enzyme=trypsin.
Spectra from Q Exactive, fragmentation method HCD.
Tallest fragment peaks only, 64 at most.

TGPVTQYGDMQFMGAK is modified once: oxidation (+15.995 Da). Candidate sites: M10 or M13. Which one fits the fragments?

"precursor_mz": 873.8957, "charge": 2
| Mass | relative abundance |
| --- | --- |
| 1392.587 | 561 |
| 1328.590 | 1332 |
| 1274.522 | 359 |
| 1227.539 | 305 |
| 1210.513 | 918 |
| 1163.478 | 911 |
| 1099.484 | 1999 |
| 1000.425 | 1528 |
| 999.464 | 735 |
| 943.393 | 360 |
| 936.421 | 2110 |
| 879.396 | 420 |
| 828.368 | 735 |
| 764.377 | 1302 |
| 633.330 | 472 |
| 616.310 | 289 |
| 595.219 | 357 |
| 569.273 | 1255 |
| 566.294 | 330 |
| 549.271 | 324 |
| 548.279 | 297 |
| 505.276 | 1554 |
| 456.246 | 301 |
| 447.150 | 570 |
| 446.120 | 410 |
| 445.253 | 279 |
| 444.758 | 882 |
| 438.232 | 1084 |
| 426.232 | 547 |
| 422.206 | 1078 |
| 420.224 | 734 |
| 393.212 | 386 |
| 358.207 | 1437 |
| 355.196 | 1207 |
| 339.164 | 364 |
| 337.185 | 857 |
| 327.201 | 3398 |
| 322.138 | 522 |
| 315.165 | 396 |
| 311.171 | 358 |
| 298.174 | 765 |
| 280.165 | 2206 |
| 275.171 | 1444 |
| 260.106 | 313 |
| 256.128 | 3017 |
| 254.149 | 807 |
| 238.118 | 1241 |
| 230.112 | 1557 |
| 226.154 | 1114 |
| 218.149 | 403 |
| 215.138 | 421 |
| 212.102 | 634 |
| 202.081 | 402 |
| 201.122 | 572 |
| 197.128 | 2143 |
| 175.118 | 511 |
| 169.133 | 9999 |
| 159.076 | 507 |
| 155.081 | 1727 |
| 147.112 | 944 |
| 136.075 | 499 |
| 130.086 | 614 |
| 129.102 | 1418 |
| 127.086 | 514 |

For y4 at 422.206 and y5 at 569.273, M13 gives a match and placement on M10 gives none. Answer: M13 (TGPVTQYGDMQFM(+15.99)GAK).

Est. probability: 99%
Marked peaks:
- y1-H2O, 129.102
- y1-NH3, 130.086
- imm(Y), 136.075
- y1, 147.112
- b2, 159.076
- y2-NH3, 201.122
- y2, 218.149
- b3-H2O, 238.118
- int GPV, 254.149
- b3, 256.128
- y3, 275.171
- int PVT-H2O, 280.165
- int PVT, 298.174
- a4, 327.201
- b4-H2O, 337.185
- b4, 355.196
- y4-CH4SO, 358.207
- y4, 422.206
- int PVTQ, 426.232
- b5-H2O, 438.232
- b5, 456.246
- y5-CH4SO, 505.276
- b6-H2O, 566.294
- y5, 569.273
- y6-CH4SO, 633.330
- y7-CH4SO, 764.377
- y7, 828.368
- y8-CH4SO, 879.396
- y9-CH4SO, 936.421
- y8, 943.393
- y9, 1000.425
- y10-CH4SO, 1099.484
- y10, 1163.478
- y11-CH4SO, 1227.539
- y11-NH3, 1274.522
- y12-CH4SO, 1328.590
- y12, 1392.587